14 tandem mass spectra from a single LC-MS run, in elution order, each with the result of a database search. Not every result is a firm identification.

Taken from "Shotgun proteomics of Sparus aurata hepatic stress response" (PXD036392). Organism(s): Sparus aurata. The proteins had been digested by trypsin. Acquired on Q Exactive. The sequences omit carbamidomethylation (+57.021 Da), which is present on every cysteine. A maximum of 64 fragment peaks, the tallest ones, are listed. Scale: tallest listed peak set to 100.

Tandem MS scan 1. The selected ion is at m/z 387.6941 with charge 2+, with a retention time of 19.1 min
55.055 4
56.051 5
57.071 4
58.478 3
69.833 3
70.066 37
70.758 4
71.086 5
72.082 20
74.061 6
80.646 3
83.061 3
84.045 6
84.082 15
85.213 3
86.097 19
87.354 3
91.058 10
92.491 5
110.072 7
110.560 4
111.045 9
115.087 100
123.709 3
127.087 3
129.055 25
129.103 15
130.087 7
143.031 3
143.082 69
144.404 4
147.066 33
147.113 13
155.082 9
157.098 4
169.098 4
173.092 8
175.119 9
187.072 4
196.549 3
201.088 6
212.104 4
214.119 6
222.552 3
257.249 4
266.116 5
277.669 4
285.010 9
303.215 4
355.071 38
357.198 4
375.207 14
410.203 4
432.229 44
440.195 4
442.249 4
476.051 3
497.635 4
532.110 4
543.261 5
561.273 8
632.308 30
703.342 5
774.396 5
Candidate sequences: {"AAAEGPMK": 0.99}
Elemental formula: C32H55N9O11S | From protein: Glyceraldehyde-3-phosphate dehydrogenase (GAPDH, A0A671X8D7) | Position in protein: 317-324 | Residues whose order the peaks leave open: P6-M7
Peak identities:
55.055 4 unknown
56.051 5 unknown
57.071 4 unknown
58.478 3 unknown
69.833 3 unknown
70.066 37 immonium P
70.758 4 unknown
71.086 5 unknown
72.082 20 unknown
74.061 6 unknown
80.646 3 unknown
83.061 3 unknown
84.045 6 immonium E-H2O
84.082 15 immonium K-NH3
85.213 3 unknown
86.097 19 unknown
87.354 3 unknown
91.058 10 unknown
92.491 5 unknown
110.072 7 unknown
110.560 4 unknown
111.045 9 unknown
115.087 100 a2
123.709 3 unknown
127.087 3 int(GP-CO)
129.055 25 unknown
129.103 15 y1-H2O
130.087 7 y1-NH3
143.031 3 unknown
143.082 69 b2
144.404 4 unknown
147.066 33 unknown
147.113 13 y1
155.082 9 int(GP)
157.098 4 unknown
169.098 4 unknown
173.092 8 int(AE-CO)
175.119 9 unknown
187.072 4 int(EG)
196.549 3 unknown
201.088 6 int(AE)
212.104 4 unknown
214.119 6 b3
222.552 3 unknown
257.249 4 unknown
266.116 5 unknown
277.669 4 unknown
285.010 9 unknown
303.215 4 unknown
355.071 38 unknown
357.198 4 y3-H2O
375.207 14 y3
410.203 4 unknown
432.229 44 y4
440.195 4 unknown
442.249 4 unknown
476.051 3 unknown
497.635 4 unknown
532.110 4 unknown
543.261 5 y5-H2O
561.273 8 y5
632.308 30 y6
703.342 5 y7
774.396 5 unknown

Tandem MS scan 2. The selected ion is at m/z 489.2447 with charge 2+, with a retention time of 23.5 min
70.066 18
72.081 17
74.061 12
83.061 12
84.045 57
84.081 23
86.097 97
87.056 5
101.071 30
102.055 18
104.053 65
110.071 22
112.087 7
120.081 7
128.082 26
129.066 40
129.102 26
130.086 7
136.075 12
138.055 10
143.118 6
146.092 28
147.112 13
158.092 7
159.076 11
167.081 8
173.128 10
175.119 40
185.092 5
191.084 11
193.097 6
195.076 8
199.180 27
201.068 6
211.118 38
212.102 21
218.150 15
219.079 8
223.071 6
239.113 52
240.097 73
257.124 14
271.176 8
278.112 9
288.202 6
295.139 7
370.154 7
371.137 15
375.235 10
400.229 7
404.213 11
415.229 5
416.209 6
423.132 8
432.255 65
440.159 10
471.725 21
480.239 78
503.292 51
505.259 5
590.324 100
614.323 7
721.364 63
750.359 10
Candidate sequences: {"QQMSAGSLR": 0.99}
Elemental formula: C38H68N14O14S | From protein: Probable imidazolonepropionase (AMDHD1, A0A671WWB4) | Position in protein: 217-225 | Residues whose order the peaks leave open: none
Peak identities:
70.066 18 unknown
72.081 17 unknown
74.061 12 unknown
83.061 12 unknown
84.045 57 immonium Q-NH3
84.081 23 unknown
86.097 97 immonium L/I
87.056 5 unknown
101.071 30 a1
102.055 18 unknown
104.053 65 immonium M
110.071 22 unknown
112.087 7 immonium R-NH3
120.081 7 unknown
128.082 26 unknown
129.066 40 int(AG)
129.102 26 unknown
130.086 7 unknown
136.075 12 unknown
138.055 10 unknown
143.118 6 unknown
146.092 28 unknown
147.112 13 unknown
158.092 7 y1-NH3
159.076 11 int(SA)
167.081 8 unknown
173.128 10 unknown
175.119 40 y1
185.092 5 unknown
191.084 11 int(MS-CO)
193.097 6 unknown
195.076 8 unknown
199.180 27 unknown
201.068 6 int(MS-H2O)
211.118 38 unknown
212.102 21 unknown
218.150 15 unknown
219.079 8 int(MS)
223.071 6 unknown
239.113 52 b2-H2O
240.097 73 b2-NH3
257.124 14 b2
271.176 8 y2-NH3
278.112 9 unknown
288.202 6 y2
295.139 7 unknown
370.154 7 b3-H2O
371.137 15 b3-NH3
375.235 10 y3
400.229 7 unknown
404.213 11 unknown
415.229 5 y4-NH3
416.209 6 y8-H2O(2+)
423.132 8 unknown
432.255 65 y4
440.159 10 unknown
471.725 21 unknown
480.239 78 parent-H2O(2+)
503.292 51 y5
505.259 5 unknown
590.324 100 y6
614.323 7 unknown
721.364 63 y7
750.359 10 unknown

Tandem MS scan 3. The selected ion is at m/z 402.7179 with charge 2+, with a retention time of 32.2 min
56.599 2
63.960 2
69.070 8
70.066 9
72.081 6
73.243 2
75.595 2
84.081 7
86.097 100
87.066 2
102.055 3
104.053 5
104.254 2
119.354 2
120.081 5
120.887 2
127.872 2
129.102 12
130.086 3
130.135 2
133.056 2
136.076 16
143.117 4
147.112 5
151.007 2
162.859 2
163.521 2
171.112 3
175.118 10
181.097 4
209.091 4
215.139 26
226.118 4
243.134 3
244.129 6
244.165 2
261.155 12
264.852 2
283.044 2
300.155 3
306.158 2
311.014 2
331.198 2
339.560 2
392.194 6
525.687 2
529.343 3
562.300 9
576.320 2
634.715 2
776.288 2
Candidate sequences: {"IEGLMNK": 0.95}
Elemental formula: C34H61N9O11S | From protein: Fibrinogen alpha chain (fga, A0A671UFZ0) | Position in protein: 96-102 | Residues whose order the peaks leave open: I1-E2
Peak identities:
56.599 2 unknown
63.960 2 unknown
69.070 8 unknown
70.066 9 unknown
72.081 6 unknown
73.243 2 unknown
75.595 2 unknown
84.081 7 immonium K-NH3
86.097 100 immonium L/I
87.066 2 unknown
102.055 3 immonium E
104.053 5 immonium M
104.254 2 unknown
119.354 2 unknown
120.081 5 unknown
120.887 2 unknown
127.872 2 unknown
129.102 12 y1-H2O
130.086 3 y1-NH3
130.135 2 unknown
133.056 2 unknown
136.076 16 unknown
143.117 4 int(GL-CO)
147.112 5 y1
151.007 2 unknown
162.859 2 unknown
163.521 2 unknown
171.112 3 int(GL)
175.118 10 unknown
181.097 4 unknown
209.091 4 unknown
215.139 26 a2
226.118 4 unknown
243.134 3 b2
244.129 6 y2-NH3
244.165 2 unknown
261.155 12 y2
264.852 2 unknown
283.044 2 unknown
300.155 3 b3
306.158 2 unknown
311.014 2 unknown
331.198 2 unknown
339.560 2 unknown
392.194 6 y3
525.687 2 unknown
529.343 3 unknown
562.300 9 y5
576.320 2 unknown
634.715 2 unknown
776.288 2 unknown

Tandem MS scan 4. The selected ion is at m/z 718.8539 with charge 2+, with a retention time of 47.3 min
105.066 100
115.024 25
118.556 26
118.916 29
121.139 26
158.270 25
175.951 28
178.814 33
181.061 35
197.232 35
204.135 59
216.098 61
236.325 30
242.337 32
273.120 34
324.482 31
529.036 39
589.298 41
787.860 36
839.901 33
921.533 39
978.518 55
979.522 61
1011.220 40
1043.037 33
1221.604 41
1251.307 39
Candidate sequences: {"SQGGEPTYNISVGK": 0.90}
Elemental formula: C61H97N17O23 | From protein: Profilin (PFN2, A0A671ULN2) | Position in protein: 91-104 | Residues whose order the peaks leave open: S1-Q2, G4-E5, P6-V12, G13-K14
Peak identities:
105.066 100 unknown
115.024 25 unknown
118.556 26 unknown
118.916 29 unknown
121.139 26 unknown
158.270 25 unknown
175.951 28 unknown
178.814 33 unknown
181.061 35 unknown
197.232 35 unknown
204.135 59 y2
216.098 61 b2
236.325 30 unknown
242.337 32 unknown
273.120 34 b3
324.482 31 unknown
529.036 39 unknown
589.298 41 int(PTYNI)
787.860 36 unknown
839.901 33 unknown
921.533 39 unknown
978.518 55 y9
979.522 61 y9 iso1
1011.220 40 unknown
1043.037 33 unknown
1221.604 41 y12
1251.307 39 unknown

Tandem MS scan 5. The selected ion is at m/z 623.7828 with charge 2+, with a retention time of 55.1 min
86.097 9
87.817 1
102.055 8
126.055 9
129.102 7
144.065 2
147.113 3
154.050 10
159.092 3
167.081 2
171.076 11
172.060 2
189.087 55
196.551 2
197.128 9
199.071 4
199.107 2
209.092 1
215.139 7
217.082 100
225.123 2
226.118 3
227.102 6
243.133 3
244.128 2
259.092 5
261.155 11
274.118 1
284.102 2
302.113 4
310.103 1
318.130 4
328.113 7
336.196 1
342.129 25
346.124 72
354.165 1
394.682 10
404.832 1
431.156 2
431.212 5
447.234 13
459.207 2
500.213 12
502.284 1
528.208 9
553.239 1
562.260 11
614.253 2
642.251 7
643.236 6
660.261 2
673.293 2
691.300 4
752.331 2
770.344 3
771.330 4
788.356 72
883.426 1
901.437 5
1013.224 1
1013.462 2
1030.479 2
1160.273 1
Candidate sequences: {"SEEIPEDWNK": 0.99}
Elemental formula: C54H79N13O21 | From protein: Protein disulfide-isomerase (LOC115582785, A0A671XCS0) | Position in protein: 394-403 | Residues whose order the peaks leave open: S1-E2
Peak identities:
86.097 9 immonium L/I
87.817 1 unknown
102.055 8 immonium E
126.055 9 unknown
129.102 7 y1-H2O
144.065 2 unknown
147.113 3 y1
154.050 10 unknown
159.092 3 immonium W
167.081 2 unknown
171.076 11 unknown
172.060 2 unknown
189.087 55 a2
196.551 2 unknown
197.128 9 unknown
199.071 4 b2-H2O
199.107 2 int(PE-CO)
209.092 1 int(PE-H2O)
215.139 7 int(EI-CO)
217.082 100 b2
225.123 2 int(EI-H2O)
226.118 3 unknown
227.102 6 int(PE)
243.133 3 int(EI)
244.128 2 y2-NH3
259.092 5 int(EE)
261.155 11 y2
274.118 1 int(DW-CO)
284.102 2 unknown
302.113 4 int(DW)
310.103 1 unknown
318.130 4 a3
328.113 7 b3-H2O
336.196 1 unknown
342.129 25 int(PED)
346.124 72 b3
354.165 1 unknown
394.682 10 y6(2+)
404.832 1 unknown
431.156 2 int(EDW)
431.212 5 a4
447.234 13 y3
459.207 2 b4
500.213 12 unknown
502.284 1 unknown
528.208 9 int(PEDW)
553.239 1 unknown
562.260 11 y4
614.253 2 unknown
642.251 7 int(PEDWN)
643.236 6 unknown
660.261 2 unknown
673.293 2 y5-H2O
691.300 4 y5
752.331 2 unknown
770.344 3 y6-H2O
771.330 4 y6-NH3
788.356 72 y6
883.426 1 y7-H2O
901.437 5 y7
1013.224 1 unknown
1013.462 2 y8-NH3
1030.479 2 y8
1160.273 1 unknown

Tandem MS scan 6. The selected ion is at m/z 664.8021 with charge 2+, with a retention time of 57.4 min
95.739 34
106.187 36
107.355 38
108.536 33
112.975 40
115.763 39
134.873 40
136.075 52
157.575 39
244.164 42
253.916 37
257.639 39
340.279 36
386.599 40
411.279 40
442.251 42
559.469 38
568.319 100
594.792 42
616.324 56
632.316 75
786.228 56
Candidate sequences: {"M(ox)SYDTVPMVNR": 0.35, "MSYDTVPM(ox)VNR": 0.25, "another sequence or form": 0.40}
The fragments leave the site open.
Peak identities under the best match:
95.739 34 unknown
106.187 36 unknown
107.355 38 unknown
108.536 33 unknown
112.975 40 unknown
115.763 39 unknown
134.873 40 unknown
136.075 52 immonium Y
157.575 39 unknown
244.164 42 unknown
253.916 37 unknown
257.639 39 unknown
340.279 36 unknown
386.599 40 unknown
411.279 40 unknown
442.251 42 unknown
559.469 38 unknown
568.319 100 unknown
594.792 42 unknown
616.324 56 y5
632.316 75 unknown
786.228 56 unknown

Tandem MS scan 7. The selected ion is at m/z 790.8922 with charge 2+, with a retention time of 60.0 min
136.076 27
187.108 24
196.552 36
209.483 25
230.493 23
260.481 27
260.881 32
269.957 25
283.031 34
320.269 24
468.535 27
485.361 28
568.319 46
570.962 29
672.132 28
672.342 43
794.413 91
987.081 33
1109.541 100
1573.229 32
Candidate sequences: {"VSVADPSMPEPGAAPR": 0.90}
Elemental formula: C67H109N19O23S | From protein: Monoglyceride lipase (MGLL, A0A671YTE6) | Position in protein: 31-46 | Residues whose order the peaks leave open: V1-S2, V3-D5, P6-M8, P9-E10, P11-R16
Peak identities:
136.076 27 unknown
187.108 24 b2
196.552 36 unknown
209.483 25 unknown
230.493 23 unknown
260.481 27 unknown
260.881 32 unknown
269.957 25 unknown
283.031 34 unknown
320.269 24 unknown
468.535 27 unknown
485.361 28 unknown
568.319 46 y6
570.962 29 unknown
672.132 28 unknown
672.342 43 unknown
794.413 91 y8
987.081 33 unknown
1109.541 100 y11
1573.229 32 unknown

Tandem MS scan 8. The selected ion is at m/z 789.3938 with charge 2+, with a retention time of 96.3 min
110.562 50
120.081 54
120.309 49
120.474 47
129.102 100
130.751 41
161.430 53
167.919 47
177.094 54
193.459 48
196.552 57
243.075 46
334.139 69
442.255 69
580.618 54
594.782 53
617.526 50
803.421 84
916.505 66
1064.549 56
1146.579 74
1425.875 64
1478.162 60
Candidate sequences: {"EFGVNDITESTIPR": 0.60, "another sequence or form": 0.40}
Peak identities:
110.562 50 unknown
120.081 54 immonium F
120.309 49 unknown
120.474 47 unknown
129.102 100 unknown
130.751 41 unknown
161.430 53 unknown
167.919 47 unknown
177.094 54 unknown
193.459 48 unknown
196.552 57 unknown
243.075 46 unknown
334.139 69 b3
442.255 69 unknown
580.618 54 unknown
594.782 53 unknown
617.526 50 unknown
803.421 84 y7
916.505 66 y8
1064.549 56 unknown
1146.579 74 unknown
1425.875 64 unknown
1478.162 60 unknown

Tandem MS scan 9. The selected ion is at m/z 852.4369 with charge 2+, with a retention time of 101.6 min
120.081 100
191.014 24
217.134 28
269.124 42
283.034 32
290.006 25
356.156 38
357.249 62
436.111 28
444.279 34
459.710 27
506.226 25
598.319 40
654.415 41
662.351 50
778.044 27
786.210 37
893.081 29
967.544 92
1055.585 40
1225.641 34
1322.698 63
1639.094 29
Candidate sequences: {"FSFPGNSPSEPISPLK": 0.90}
Elemental formula: C79H118N18O24 | From protein: Golgi reassembly stacking protein 2 (GORASP2, A0A671W264) | Position in protein: 213-228 | Residues whose order the peaks leave open: F1-F3, G5-S7, P8-E10, P11-I12, P14-K16
Peak identities:
120.081 100 immonium F
191.014 24 unknown
217.134 28 unknown
269.124 42 int(PGN)
283.034 32 unknown
290.006 25 unknown
356.156 38 int(PGNS)
357.249 62 y3
436.111 28 unknown
444.279 34 y4
459.710 27 unknown
506.226 25 unknown
598.319 40 unknown
654.415 41 y6
662.351 50 unknown
778.044 27 unknown
786.210 37 unknown
893.081 29 unknown
967.544 92 y9
1055.585 40 unknown
1225.641 34 y12
1322.698 63 y13
1639.094 29 unknown

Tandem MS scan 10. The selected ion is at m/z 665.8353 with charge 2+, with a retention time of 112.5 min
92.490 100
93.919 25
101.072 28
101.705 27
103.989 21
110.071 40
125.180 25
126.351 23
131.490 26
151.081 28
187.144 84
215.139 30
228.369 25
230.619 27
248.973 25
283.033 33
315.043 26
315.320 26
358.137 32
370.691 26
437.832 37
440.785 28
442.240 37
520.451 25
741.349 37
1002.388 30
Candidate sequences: {"TLVEFAAGLAHDS": 0.90}
Elemental formula: C59H91N15O20 | From protein: Cytosol aminopeptidase (LAP3, A0A671YJU8) | Position in protein: 506-518 | Residues whose order the peaks leave open: T1-L2, V3-F5, A6-A10, H11-S13
Peak identities:
92.490 100 unknown
93.919 25 unknown
101.072 28 unknown
101.705 27 unknown
103.989 21 unknown
110.071 40 immonium H
125.180 25 unknown
126.351 23 unknown
131.490 26 unknown
151.081 28 unknown
187.144 84 a2
215.139 30 b2
228.369 25 unknown
230.619 27 unknown
248.973 25 unknown
283.033 33 unknown
315.043 26 unknown
315.320 26 unknown
358.137 32 y3
370.691 26 unknown
437.832 37 unknown
440.785 28 unknown
442.240 37 unknown
520.451 25 unknown
741.349 37 y8
1002.388 30 unknown

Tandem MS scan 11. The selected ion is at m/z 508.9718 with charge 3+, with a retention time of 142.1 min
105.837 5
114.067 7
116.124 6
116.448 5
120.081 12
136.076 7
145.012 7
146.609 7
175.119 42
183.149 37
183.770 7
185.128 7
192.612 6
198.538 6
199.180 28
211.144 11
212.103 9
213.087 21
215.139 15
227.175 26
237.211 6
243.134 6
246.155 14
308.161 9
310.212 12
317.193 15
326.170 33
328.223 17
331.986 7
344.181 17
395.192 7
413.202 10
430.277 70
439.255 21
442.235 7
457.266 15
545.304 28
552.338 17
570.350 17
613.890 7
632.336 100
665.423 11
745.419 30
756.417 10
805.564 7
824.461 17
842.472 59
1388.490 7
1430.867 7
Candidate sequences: {"LLETLLPLSDLAAR": 0.98}
Elemental formula: C69H121N17O21 | From protein: Fatty acid synthase (FASN, A0A671VFH0) | Position in protein: 2391-2404 | Residues whose order the peaks leave open: E3-T4
Peak identities:
105.837 5 unknown
114.067 7 unknown
116.124 6 unknown
116.448 5 unknown
120.081 12 unknown
136.076 7 unknown
145.012 7 unknown
146.609 7 unknown
175.119 42 y1
183.149 37 int(LP-CO)
183.770 7 unknown
185.128 7 int(LA)
192.612 6 unknown
198.538 6 unknown
199.180 28 a2
211.144 11 int(LP)
212.103 9 unknown
213.087 21 unknown
215.139 15 int(TL)
227.175 26 b2
237.211 6 unknown
243.134 6 int(LE)
246.155 14 y2
308.161 9 y6-NH3(2+)
310.212 12 unknown
317.193 15 y3
326.170 33 int(LET-H2O)
328.223 17 a3
331.986 7 unknown
344.181 17 int(LET)
395.192 7 unknown
413.202 10 int(PLSD)
430.277 70 y4
439.255 21 b4-H2O
442.235 7 unknown
457.266 15 b4
545.304 28 y5
552.338 17 b5-H2O
570.350 17 b5
613.890 7 unknown
632.336 100 y6
665.423 11 b6-H2O
745.419 30 y7
756.417 10 unknown
805.564 7 unknown
824.461 17 y8-H2O
842.472 59 y8
1388.490 7 unknown
1430.867 7 unknown

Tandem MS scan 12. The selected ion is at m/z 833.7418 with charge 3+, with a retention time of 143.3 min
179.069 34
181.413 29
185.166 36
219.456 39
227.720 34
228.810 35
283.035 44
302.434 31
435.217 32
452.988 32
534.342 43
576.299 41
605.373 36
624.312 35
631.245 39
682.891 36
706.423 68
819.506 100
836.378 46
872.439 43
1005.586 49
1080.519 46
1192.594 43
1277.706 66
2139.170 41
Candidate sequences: {"HSDGAYSTFGAGAGNTWLTAFVLR": 0.90}
Elemental formula: C113H163N31O34 | Residues whose order the peaks leave open: H1-Y6, S7-A13, G14-T16, F21-R24
Peak identities:
179.069 34 unknown
181.413 29 unknown
185.166 36 unknown
219.456 39 unknown
227.720 34 unknown
228.810 35 unknown
283.035 44 unknown
302.434 31 unknown
435.217 32 unknown
452.988 32 unknown
534.342 43 y4
576.299 41 unknown
605.373 36 y5
624.312 35 unknown
631.245 39 b6
682.891 36 unknown
706.423 68 y6
819.506 100 y7
836.378 46 unknown
872.439 43 unknown
1005.586 49 y8
1080.519 46 unknown
1192.594 43 unknown
1277.706 66 y11
2139.170 41 unknown

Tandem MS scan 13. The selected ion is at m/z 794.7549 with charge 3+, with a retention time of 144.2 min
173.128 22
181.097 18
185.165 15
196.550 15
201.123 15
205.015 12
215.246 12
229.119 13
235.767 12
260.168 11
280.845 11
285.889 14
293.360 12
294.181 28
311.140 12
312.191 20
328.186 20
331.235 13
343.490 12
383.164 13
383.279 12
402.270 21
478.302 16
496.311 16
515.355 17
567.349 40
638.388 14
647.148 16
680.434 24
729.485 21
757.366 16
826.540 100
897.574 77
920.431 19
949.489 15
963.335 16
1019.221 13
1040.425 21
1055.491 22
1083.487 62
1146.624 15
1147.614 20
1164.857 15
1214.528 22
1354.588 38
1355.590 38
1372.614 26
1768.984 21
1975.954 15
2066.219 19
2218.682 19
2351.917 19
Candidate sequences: {"SAGVAFHSYYMASIAPTLLAALK": 0.99}
Elemental formula: C111H172N26O30S | From protein: Fatty acid synthase (FASN, A0A671VFH0) | Position in protein: 677-699 | Residues whose order the peaks leave open: S1-S8, A12-I14, T17-L18, A21-K23
Peak identities:
173.128 22 unknown
181.097 18 unknown
185.165 15 unknown
196.550 15 unknown
201.123 15 unknown
205.015 12 unknown
215.246 12 unknown
229.119 13 unknown
235.767 12 unknown
260.168 11 unknown
280.845 11 unknown
285.889 14 unknown
293.360 12 unknown
294.181 28 int(PTL-H2O)
311.140 12 unknown
312.191 20 int(PTL)
328.186 20 unknown
331.235 13 y3
343.490 12 unknown
383.164 13 unknown
383.279 12 unknown
402.270 21 y4
478.302 16 unknown
496.311 16 int(PTLLA)
515.355 17 y5
567.349 40 int(PTLLAA)
638.388 14 unknown
647.148 16 unknown
680.434 24 unknown
729.485 21 y7
757.366 16 b8
826.540 100 y8
897.574 77 y9
920.431 19 b9
949.489 15 unknown
963.335 16 unknown
1019.221 13 unknown
1040.425 21 unknown
1055.491 22 a10
1083.487 62 b10
1146.624 15 unknown
1147.614 20 unknown
1164.857 15 unknown
1214.528 22 b11
1354.588 38 b13-H2O
1355.590 38 b13-H2O iso1
1372.614 26 unknown
1768.984 21 unknown
1975.954 15 unknown
2066.219 19 unknown
2218.682 19 unknown
2351.917 19 unknown

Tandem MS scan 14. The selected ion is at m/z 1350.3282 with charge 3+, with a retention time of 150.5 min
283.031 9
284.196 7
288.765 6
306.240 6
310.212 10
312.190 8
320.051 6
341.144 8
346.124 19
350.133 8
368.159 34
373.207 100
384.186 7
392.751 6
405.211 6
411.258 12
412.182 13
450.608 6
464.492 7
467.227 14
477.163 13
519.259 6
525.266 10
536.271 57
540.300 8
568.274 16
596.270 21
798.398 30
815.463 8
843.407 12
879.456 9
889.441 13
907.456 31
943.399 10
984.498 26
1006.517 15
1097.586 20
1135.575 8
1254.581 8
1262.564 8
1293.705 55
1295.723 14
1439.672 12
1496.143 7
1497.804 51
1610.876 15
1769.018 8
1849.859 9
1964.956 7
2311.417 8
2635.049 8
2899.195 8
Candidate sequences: {"GYFVEPTIVETSDPQDAIMSEEIFGPVLSVYVYPEK": 0.90}
Elemental formula: C187H278N38O60S | From protein: L-glutamate gamma-semialdehyde dehydrogenase (ALDH4A1, A0A671VPN3) | Position in protein: 207-242 | Residues whose order the peaks leave open: G1-F3, P6-I8, T11-A17, I18-E22, F24-G25, P26-V27, S29-V30, Y31-V32, P34-K36
Peak identities:
283.031 9 unknown
284.196 7 unknown
288.765 6 unknown
306.240 6 unknown
310.212 10 int(PVL)
312.190 8 int(PTI)
320.051 6 unknown
341.144 8 int(DPQ)
346.124 19 int(SEE)
350.133 8 unknown
368.159 34 b3
373.207 100 y3
384.186 7 unknown
392.751 6 unknown
405.211 6 unknown
411.258 12 int(PTIV)
412.182 13 int(PQDA)
450.608 6 unknown
464.492 7 unknown
467.227 14 b4
477.163 13 int(MSEE)
519.259 6 unknown
525.266 10 int(VYVY)
536.271 57 y4
540.300 8 int(PTIVE)
568.274 16 a5
596.270 21 b5
798.398 30 y6
815.463 8 unknown
843.407 12 unknown
879.456 9 y7-H2O
889.441 13 b8-H2O
907.456 31 b8
943.399 10 unknown
984.498 26 y8
1006.517 15 b9
1097.586 20 y9
1135.575 8 b10
1254.581 8 unknown
1262.564 8 unknown
1293.705 55 y11
1295.723 14 unknown
1439.672 12 unknown
1496.143 7 unknown
1497.804 51 y13
1610.876 15 y14
1769.018 8 unknown
1849.859 9 b17
1964.956 7 unknown
2311.417 8 unknown
2635.049 8 unknown
2899.195 8 unknown